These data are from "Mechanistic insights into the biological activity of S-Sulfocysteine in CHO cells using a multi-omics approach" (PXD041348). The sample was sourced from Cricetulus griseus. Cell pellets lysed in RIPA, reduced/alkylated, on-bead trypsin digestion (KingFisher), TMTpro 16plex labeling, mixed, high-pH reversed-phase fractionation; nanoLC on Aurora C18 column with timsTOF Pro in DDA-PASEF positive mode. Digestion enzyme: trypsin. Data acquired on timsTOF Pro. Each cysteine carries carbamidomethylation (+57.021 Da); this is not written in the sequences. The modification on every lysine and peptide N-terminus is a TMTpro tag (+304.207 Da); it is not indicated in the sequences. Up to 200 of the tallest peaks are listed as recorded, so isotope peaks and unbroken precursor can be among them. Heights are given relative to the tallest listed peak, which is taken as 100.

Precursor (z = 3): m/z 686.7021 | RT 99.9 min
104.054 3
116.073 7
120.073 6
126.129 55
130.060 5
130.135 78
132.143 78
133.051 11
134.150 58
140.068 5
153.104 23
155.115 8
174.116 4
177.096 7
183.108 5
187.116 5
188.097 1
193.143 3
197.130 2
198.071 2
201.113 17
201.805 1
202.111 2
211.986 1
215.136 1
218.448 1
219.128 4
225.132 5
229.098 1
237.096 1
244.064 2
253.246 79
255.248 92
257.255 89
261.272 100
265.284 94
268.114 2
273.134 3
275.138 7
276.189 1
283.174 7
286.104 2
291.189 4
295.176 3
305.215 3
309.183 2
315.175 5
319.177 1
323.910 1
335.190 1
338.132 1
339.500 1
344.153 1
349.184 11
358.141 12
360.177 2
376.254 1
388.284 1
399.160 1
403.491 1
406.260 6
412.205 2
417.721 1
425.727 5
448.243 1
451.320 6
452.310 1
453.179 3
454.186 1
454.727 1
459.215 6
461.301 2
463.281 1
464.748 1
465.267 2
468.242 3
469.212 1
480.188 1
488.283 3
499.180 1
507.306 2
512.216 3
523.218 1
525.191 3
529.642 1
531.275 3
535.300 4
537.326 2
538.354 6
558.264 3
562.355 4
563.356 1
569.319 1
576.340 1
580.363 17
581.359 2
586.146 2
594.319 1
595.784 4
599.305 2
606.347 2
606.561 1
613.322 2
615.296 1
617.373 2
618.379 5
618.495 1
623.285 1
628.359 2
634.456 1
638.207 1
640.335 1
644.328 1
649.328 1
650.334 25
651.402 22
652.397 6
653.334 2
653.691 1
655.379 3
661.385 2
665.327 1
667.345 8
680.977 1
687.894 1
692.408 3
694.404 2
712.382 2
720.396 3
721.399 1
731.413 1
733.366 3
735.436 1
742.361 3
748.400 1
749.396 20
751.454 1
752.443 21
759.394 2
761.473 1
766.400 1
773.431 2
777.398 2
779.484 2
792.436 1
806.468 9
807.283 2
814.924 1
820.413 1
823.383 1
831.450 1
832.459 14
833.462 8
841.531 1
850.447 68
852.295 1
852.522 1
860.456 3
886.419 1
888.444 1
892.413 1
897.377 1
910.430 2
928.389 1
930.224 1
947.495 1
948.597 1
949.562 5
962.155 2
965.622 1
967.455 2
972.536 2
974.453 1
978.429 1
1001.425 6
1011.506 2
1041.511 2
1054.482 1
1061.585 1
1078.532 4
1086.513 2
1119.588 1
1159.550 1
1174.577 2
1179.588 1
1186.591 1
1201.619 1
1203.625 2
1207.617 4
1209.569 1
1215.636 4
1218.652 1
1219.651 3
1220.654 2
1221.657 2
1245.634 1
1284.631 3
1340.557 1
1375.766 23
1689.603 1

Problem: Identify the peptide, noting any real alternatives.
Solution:
1. TEDVTPMEVTAEK | 99%

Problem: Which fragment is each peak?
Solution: 451.320 y1, 580.363 y2, 651.402 y3, 752.443 y4, 406.260 b1, 535.300 b2, 650.334 b3, 749.396 b4, 850.447 b5, 947.495 b6, 1078.532 b7, 562.355 y2-H2O, 507.306 a2, 721.399 a4, 104.054 imm(M), 305.215 intact tag, 126.129 reporter ion, 130.135 reporter ion, 132.143 reporter ion, 134.150 reporter ion, 563.356 y2-H2O isotope

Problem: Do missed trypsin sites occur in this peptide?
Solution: None.